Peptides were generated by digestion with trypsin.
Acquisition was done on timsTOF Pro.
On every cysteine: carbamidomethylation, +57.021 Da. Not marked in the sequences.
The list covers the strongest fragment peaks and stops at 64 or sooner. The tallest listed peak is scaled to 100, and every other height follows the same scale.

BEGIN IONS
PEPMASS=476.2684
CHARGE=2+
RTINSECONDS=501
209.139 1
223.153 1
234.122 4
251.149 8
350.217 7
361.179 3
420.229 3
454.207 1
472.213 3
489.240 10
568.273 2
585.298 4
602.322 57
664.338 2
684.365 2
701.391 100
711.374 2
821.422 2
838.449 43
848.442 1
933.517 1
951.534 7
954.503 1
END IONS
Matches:
  IHVLQGER, probability 0.99
Molecular formula: C41H70N14O12
Error: -7.9 ppm
Share of listed intensity explained: 93%
Bond coverage: 5 of 7
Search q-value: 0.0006
Neutral mass: 950.522 Da
Order taken from the database: G6-R8
Peak assignments:
361.18 → y3
489.24 → y4
602.32 → y5
701.39 → y6
838.45 → y7
251.15 → b2
350.22 → b3
472.21 → y4-NH3
585.30 → y5-NH3
684.37 → y6-NH3
821.42 → y7-NH3
223.15 → a2
951.53 → prec